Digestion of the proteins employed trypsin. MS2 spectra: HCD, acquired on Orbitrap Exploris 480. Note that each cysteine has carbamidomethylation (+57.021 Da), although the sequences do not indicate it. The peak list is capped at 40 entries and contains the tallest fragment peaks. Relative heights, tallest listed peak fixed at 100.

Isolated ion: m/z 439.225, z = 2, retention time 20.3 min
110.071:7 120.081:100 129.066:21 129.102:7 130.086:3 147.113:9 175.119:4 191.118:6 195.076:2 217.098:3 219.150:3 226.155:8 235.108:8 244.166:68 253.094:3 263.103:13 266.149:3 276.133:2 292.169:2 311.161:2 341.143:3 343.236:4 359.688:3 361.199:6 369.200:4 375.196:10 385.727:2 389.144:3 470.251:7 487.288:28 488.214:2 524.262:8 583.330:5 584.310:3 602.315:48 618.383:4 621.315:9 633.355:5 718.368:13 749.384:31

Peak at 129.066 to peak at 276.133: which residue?
The interval measures 147.067 and matches phenylalanine (F), residue mass 147.068.

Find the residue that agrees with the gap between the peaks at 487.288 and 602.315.
The separation is 115.027, consistent with aspartate (D) at residue mass 115.027.

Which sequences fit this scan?
GAFDGSVPK, probability 0.99

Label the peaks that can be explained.
147.113 = y1, 244.166 = y2, 343.236 = y3, 487.288 = y5, 602.315 = y6, 749.384 = y7, 375.196 = y7++, 129.066 = b2, 276.133 = b3, 129.102 = y1-H2O, 130.086 = y1-NH3, 226.155 = y2-H2O, 584.310 = y6-H2O, 235.108 = int. FD-CO, 263.103 = int. FD, 120.081 = immonium F

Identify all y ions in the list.
y1, y2, y3, y5, y6 and y7.